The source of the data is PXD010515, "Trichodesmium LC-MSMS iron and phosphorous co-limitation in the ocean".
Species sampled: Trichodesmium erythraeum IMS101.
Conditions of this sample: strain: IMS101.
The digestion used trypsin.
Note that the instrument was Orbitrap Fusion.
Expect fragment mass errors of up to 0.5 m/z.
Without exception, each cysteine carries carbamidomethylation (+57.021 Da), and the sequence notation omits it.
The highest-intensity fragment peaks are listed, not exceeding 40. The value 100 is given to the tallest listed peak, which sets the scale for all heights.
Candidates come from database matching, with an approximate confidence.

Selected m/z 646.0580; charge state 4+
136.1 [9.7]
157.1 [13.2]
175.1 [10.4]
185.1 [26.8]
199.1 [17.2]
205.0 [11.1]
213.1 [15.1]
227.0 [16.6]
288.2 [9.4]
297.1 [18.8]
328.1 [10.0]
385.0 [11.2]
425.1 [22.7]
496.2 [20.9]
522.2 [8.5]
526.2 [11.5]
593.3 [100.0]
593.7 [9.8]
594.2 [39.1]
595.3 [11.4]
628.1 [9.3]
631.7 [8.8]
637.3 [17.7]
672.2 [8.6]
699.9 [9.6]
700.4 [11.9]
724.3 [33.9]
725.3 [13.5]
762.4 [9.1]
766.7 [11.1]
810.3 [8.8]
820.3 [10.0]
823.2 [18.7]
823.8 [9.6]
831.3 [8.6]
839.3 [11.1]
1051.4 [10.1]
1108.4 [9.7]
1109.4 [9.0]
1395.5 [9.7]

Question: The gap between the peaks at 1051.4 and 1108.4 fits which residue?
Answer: Taking the difference yields 57.0, in agreement with glycine (G), residue mass 57.0.

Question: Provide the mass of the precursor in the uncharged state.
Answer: With 1.00728 as the proton mass, (m/z − 1.00728) × 4 = 2580.203 Da.

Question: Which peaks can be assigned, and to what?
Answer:
136.1 → immonium Y
157.1 → y_1-H2O+
175.1 → y_1+
185.1 → a_2+
213.1 → b_2+
288.2 → y_2+
297.1 → y_5++
425.1 → y_3+
496.2 → y_4+ or b_5+
526.2 → y_9++
593.3 → y_5+
593.7 → b_10++
637.3 → b_11++
724.3 → y_6+
725.3 → y_6+ isotope
766.7 → y_14++
823.8 → y_15++
839.3 → y_7+
1051.4 → y_9+
1108.4 → y_10+
1395.5 → y_13+

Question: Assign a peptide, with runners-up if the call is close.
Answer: LVPEGNYYIHSAEGPDDMPAHIR
Posterior probability: 99%

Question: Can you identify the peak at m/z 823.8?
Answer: m/z 823.8 = y_15++; the last 15 residues (IHSAEGPDDMPAHIR), charge 2+.

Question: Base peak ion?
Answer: At m/z 593.3: y_5+, corresponding to the last 5 residues (PAHIR), charge 1+.

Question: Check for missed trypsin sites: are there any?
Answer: Missed sites: 0.